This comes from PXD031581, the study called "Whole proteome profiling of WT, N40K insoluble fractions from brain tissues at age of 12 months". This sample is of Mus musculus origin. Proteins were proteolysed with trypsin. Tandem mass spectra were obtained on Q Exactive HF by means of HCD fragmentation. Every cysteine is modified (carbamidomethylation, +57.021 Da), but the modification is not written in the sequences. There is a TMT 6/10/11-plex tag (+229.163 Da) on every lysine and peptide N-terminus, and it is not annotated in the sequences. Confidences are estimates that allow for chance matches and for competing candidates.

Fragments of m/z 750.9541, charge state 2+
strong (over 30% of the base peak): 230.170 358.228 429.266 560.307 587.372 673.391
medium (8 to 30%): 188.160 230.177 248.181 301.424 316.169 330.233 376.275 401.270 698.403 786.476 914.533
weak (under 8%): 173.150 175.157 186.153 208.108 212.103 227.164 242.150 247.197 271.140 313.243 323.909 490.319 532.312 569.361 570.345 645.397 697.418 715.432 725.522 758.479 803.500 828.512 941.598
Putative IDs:
- QAMLLQPNK, probability 99%
PTMs: only the fixed ones
From protein: V-type proton ATPase subunit C 1 (Atp6v1c1, Q9Z1G3)
Protein positions: 317-325
Protein's organism: Mus musculus
Neutral mass: 1499.894 Da
Specificity: one end was not made by the enzyme
Residues whose order the peaks leave open: none
Peak assignments: PN internal = 212.103, whole tag = 230.170, LQ internal = 242.150, AML internal = 316.169, a1 = 330.233, b1 = 358.228, y1 = 376.275, a2 = 401.270, b2 = 429.266, y2 = 490.319, a3 = 532.312, b3 = 560.307, y3-H2O = 569.361, y3-NH3 = 570.345, y3 = 587.372, a4 = 645.397, b4 = 673.391, y4-H2O = 697.418, y4-NH3 = 698.403, y4 = 715.432, a5 = 758.479, b5 = 786.476, y5 = 828.512, b6 = 914.533, y6 = 941.598